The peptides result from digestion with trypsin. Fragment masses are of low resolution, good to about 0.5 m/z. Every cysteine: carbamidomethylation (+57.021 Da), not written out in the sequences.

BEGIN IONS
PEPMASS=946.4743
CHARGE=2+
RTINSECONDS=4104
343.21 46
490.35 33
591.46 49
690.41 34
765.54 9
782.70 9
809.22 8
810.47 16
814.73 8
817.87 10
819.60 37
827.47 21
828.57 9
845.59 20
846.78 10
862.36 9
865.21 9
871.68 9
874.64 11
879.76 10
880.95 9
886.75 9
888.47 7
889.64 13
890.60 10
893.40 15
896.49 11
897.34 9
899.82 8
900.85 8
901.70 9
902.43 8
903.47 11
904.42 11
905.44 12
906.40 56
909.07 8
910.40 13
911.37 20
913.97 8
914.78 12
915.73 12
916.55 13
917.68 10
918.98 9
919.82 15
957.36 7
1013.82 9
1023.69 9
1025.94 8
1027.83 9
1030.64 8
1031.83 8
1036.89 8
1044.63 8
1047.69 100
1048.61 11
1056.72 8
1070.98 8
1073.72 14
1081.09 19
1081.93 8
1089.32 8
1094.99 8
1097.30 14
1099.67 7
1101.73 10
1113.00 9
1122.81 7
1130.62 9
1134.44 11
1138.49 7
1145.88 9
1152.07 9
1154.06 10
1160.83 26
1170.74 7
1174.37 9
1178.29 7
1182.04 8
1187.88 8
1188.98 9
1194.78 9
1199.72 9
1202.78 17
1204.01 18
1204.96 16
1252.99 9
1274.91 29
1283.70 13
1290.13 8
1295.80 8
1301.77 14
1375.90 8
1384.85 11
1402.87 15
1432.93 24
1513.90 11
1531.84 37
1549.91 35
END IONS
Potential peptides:
- GSISDGTNILDEVTFPAR [99%]
Mods: none
Formula: C81H130N22O30
Precursor error: +0.9 ppm
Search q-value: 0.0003
Protein match: Modulator of VRAC current 1 (Mlc1, D4ABB2)
Location: 218-235
Stretches of unproven order: G1-S2, I3-D5, L10-D11, P16-R18
What each peak is:
y3+	343.21
y4+	490.35
y5+	591.46
y6+	690.41
y15-H2O++	809.22
y7+	819.60
b9-H2O+	827.47
b9+	845.59
b9+ 13C	846.78
y16++	874.64
y17-H2O++	909.07
y9-NH3+	1030.64
y9+	1047.69
y9+ 13C	1048.61
b11-NH3+	1056.72
b11+	1073.72
y10+	1160.83
b12+	1202.78
y11+	1274.91
b13-H2O+	1283.70
b13+	1301.77
y12+	1375.90
b14-H2O+	1384.85
b14+	1402.87
y13+	1432.93
b15-H2O+	1531.84
b15+	1549.91